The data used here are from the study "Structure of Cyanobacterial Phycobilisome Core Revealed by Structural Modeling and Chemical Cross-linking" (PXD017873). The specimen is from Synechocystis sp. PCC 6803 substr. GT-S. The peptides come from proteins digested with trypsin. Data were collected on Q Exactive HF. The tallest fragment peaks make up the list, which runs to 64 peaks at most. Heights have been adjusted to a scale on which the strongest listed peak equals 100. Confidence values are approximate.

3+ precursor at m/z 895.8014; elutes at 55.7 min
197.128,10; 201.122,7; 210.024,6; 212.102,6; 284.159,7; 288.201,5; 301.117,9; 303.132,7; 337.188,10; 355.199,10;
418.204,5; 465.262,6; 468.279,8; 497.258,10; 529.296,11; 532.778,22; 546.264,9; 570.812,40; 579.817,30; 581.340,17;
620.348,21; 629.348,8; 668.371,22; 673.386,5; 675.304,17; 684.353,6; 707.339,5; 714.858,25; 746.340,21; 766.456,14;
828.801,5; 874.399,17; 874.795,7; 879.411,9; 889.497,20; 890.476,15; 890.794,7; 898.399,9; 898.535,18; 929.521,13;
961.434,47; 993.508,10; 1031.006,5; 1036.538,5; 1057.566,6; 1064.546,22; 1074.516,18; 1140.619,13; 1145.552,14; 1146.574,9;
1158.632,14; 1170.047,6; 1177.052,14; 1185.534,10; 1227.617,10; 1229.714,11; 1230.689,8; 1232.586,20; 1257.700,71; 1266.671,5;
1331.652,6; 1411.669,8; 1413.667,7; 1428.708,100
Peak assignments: y(3) +QDR at 418.204, y(4) +Q at 546.264, y(5) +E at 675.304, y(6) +A at 746.340, y(7) +Q at 874.399, y(8) +S at 961.434, y(9) +I at 1074.516, y(10) +A at 1145.552, y(11) +S at 1232.586, y(12) +V at 1331.652, y(13) +P at 1428.708, y(13)++ at 714.858, b(2) +SL at 201.122, b(7) at 766.456, b(8) +Y at 929.521, b(8)++ at 465.262, b(9)++ +Q at 529.296, b(10) +T at 1158.632, b(10)++ at 579.817, b(11) +V at 1257.700, b(11)++ at 629.348, y(13)-NH3 at 1411.669, b(10)-H2O at 1140.619, b(10)-H2O++ at 570.812, b(11)-H2O++ at 620.348, internal VP at 197.128, internal PVS at 284.159, internal PVSA at 355.199, internal PVSAI at 468.279
What it could be: {"SLARPQLYQTVPVSAISQAEQQDR": "very strong, 99%"}
PTMs: none; Chemical formula: C115H189N35O39; Precursor mass error: -2.2 ppm; Matched intensity: 63%; Taxon: Synechocystis sp.; Peptide ends: one end was not made by the enzyme; Residues the ladder does not order: S1-L2, A3-L7, Q22-R24